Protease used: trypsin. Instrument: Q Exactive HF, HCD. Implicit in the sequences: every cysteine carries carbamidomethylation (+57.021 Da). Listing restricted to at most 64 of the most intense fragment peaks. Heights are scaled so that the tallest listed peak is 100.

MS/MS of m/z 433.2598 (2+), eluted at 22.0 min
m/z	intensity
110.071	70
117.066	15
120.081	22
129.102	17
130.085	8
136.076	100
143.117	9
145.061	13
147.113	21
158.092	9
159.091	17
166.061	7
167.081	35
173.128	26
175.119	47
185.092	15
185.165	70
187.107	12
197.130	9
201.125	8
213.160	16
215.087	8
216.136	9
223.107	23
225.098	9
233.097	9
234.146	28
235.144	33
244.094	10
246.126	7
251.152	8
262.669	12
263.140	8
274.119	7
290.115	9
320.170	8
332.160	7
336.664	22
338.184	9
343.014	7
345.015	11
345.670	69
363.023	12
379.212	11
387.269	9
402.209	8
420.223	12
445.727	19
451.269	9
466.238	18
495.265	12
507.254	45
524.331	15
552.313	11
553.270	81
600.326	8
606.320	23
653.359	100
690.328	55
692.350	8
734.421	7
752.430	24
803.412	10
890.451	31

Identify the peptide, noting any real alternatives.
{"IVTTYIR": "99%"}

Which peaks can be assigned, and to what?
immonium Y (136.076); y1-NH3+ (158.092); y1+ (175.119); a2+ (185.165); b2+ (213.160); y3+ (451.269); y4+ (552.313); y5+ (653.359); y6-H2O+ (734.421); y6+ (752.430)
Looks chimeric with: GSYVSIHSSGFR (3+, m/z 432.88): b2+ (145.061); y4+ (466.238); y5+ (553.270); y6+ (690.328); y7+ (803.412); y8+ (890.451)